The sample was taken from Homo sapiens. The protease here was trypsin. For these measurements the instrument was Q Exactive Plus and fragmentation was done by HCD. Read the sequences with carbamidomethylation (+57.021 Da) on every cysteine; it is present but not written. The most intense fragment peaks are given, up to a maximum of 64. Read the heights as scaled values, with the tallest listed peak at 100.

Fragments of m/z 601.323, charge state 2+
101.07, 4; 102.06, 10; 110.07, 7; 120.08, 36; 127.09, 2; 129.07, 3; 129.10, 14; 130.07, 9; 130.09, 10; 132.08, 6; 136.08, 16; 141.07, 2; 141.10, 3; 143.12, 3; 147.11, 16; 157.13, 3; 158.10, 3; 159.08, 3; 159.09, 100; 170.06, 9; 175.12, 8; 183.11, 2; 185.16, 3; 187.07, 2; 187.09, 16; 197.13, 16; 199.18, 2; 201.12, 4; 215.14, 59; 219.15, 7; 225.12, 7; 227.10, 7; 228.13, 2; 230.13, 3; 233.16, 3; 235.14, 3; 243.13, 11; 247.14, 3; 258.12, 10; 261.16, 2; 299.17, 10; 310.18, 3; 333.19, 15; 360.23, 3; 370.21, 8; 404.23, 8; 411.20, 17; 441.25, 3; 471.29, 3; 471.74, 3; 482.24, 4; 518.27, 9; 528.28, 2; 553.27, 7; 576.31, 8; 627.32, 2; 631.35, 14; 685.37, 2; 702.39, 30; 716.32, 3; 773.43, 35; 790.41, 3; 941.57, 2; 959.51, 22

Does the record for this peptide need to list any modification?
No, nothing to report.

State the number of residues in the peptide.
The peptide has 10 residues.

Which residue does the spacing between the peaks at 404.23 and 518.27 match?
The observed gap, 114.04, agrees with the residue mass of asparagine (N), 114.04.

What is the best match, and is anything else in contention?
ELWAALNAWK
Probability correct: 99%

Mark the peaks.
147.11 y1; 333.19 y2; 404.23 y3; 518.27 y4; 631.35 y5; 702.39 y6; 773.43 y7; 959.51 y8; 243.13 b2; 129.10 y1-H2O; 130.09 y1-NH3; 685.37 y6-NH3; 471.74 y8-NH3++; 528.28 y9-NH3++; 225.12 b2-H2O; 411.20 b3-H2O; 482.24 b4-H2O; 102.06 a1; 215.14 a2; 228.13 internal-LN; 230.13 internal-WA-CO; 258.12 internal-WA; 299.17 internal-ALN; 370.21 internal-AALN; 159.09 W immonium